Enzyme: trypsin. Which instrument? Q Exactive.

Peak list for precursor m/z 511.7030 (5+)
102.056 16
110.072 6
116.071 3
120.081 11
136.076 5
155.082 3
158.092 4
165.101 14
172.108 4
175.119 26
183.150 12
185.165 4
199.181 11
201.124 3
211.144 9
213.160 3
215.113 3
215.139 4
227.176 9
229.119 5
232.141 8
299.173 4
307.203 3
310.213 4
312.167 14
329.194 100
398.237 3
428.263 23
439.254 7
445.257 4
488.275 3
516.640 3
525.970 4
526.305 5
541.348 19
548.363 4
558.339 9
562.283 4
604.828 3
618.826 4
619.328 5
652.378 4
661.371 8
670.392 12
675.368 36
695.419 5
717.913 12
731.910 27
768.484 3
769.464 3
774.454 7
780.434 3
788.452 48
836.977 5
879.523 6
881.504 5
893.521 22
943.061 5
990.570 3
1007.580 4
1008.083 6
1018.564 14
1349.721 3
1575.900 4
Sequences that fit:
* LLIAHFWHPPHLIPLVEIVPGR	0.99
Elemental formula: C126H192N32O25; Precursor mass error: +1.9 ppm; Matched intensity: 86%; Bond coverage: 15 of 21; Observed mass: 2553.479 Da; Order not fixed by the main ion series: I3-F6, P9-H11
Ion assignments:
ion	m/z
y3	329.194
b13++	788.452
b11++	675.368
b12++	731.910
y1	175.119
y4	428.263
b15++	893.521
y5	541.348
immonium E	102.056
y3++	165.101
b8	1018.564
y3-NH3	312.167
y6	670.392
IP-CO internal	183.150
immonium F	120.081
a2	199.181
IP internal	211.144
b2	227.176
PPHLI internal	558.339
y2	232.141
PLVE internal	439.254
b17++ isotope	1008.083
immonium H	110.072
VE internal	229.119
b16++	943.061
b14++	836.977
b6	695.419
b13+++ isotope	526.305
b7	881.504
y1-NH3	158.092
PPHL internal	445.257
y6-H2O	652.378
LV-CO internal	185.165
PLV internal	310.213
b17++	1007.580
b13	1575.900
b13+++	525.970
y2-NH3	215.113
b12+++	488.275
LV internal	213.160
y7	769.464
PG internal	155.082
VE-CO internal	201.124
b11	1349.721
a8	990.570